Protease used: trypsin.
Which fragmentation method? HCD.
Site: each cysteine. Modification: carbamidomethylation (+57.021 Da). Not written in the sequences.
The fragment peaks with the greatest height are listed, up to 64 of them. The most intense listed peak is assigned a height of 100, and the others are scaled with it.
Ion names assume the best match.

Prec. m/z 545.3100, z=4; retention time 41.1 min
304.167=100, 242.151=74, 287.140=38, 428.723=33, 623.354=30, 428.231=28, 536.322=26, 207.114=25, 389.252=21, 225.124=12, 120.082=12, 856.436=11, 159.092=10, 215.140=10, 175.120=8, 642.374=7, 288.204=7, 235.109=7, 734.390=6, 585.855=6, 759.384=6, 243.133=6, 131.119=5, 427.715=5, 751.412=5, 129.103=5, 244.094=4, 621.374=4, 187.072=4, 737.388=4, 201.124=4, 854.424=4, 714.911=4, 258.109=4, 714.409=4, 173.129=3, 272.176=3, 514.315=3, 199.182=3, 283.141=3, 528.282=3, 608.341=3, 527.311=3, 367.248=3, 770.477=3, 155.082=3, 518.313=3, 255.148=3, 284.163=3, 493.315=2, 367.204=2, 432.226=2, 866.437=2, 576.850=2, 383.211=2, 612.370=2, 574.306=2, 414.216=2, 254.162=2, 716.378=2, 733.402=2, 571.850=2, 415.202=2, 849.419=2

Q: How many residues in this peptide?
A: Residues: 19.

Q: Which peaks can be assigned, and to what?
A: y1 +R = 175.120, y2 +I = 288.204, y3 +T = 389.252, y4 +F = 536.322, y5 +S = 623.354, y6 +Q = 751.412, y7 +D = 866.437, b2 +RP = 254.162, b3 +L = 367.248, b4 +F = 514.315, b5 +Q = 642.374, b6 +K = 770.477, b10(2+) = 585.855, b11(2+) +A = 621.374, b13(2+) +AD = 714.409, y4-H2O = 518.313, y6-H2O = 733.402, y6-NH3 = 734.390, y6-H2O(2+) = 367.204, y7-NH3 = 849.419, b9-H2O(2+) = 527.311, b10-H2O(2+) = 576.850, b11-H2O(2+) = 612.370, int(VAA) = 242.151, int(AAD) = 258.109, immonium F = 120.082, b13(2+) iso1 = 714.911

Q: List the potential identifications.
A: RPLFQKVTTVAADQSFTIR
Estimated confidence: 99%

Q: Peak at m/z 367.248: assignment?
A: m/z 367.248 is assigned as b3, that is, the first 3 residues (RPL), charge 1+.

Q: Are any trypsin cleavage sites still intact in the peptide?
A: 1 (after K6).